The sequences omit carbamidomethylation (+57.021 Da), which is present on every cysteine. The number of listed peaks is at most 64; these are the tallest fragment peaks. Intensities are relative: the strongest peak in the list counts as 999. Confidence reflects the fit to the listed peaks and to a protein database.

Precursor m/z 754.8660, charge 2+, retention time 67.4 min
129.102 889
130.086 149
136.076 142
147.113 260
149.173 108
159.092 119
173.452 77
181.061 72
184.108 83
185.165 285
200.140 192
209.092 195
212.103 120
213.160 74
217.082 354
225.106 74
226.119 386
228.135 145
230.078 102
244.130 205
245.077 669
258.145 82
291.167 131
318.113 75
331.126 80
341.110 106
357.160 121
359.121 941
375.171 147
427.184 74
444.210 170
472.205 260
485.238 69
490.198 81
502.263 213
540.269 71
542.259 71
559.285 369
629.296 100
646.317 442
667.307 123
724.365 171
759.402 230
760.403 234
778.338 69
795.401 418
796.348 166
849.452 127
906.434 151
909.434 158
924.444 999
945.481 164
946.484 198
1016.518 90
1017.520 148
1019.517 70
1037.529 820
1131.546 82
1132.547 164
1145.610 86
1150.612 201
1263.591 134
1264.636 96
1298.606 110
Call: DENLIEAYREEK
ID confidence: 99%
Chemical formula: C64H101N17O25
Monoisotopic mass: 1507.7155 Da
Precursor mass error: +1.3 ppm
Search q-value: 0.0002
From protein: DNA polymerase I (polA, D5RBN6)
Protein positions: 702-713
Protein's organism: Fusobacterium nucleatum
Measured neutral mass: 1507.717 Da
Residues whose order the peaks leave open: D1-E2, Y8-E11
Peak labels: 147.113 is y1, 724.365 is y5, 795.401 is y6, 924.444 is y7, 1037.529 is y8, 1150.612 is y9, 245.077 is b2, 359.121 is b3, 472.205 is b4, 129.102 is y1-H2O, 130.086 is y1-NH3, 258.145 is y2-H2O, 906.434 is y7-H2O, 1019.517 is y8-H2O, 341.110 is b3-H2O, 217.082 is a2, 331.126 is a3, 444.210 is a4, 200.140 is int. NL-CO, 228.135 is int. NL, 136.076 is immonium Y
Another precursor seems to contribute: DKMDAWLSGPNGSK (2+), giving 244.130 is b2, 291.167 is y3, 375.171 is b3, 490.198 is b4, 502.263 is y5, 559.285 is y6, 646.317 is y7, 759.402 is y8, 945.481 is y9, 1016.518 is y10, 1131.546 is y11

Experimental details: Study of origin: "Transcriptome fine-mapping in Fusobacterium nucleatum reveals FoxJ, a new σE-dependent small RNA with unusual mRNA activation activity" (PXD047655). The sample comes from Fusobacterium nucleatum subsp. nucleatum ATCC 23726. Recorded for this sample: strain: ATCC 23726; material: cells; genome: NZ_CP028109.1. The proteins underwent trypsin digestion. Precursors were fragmented using HCD; instrument: Orbitrap Fusion.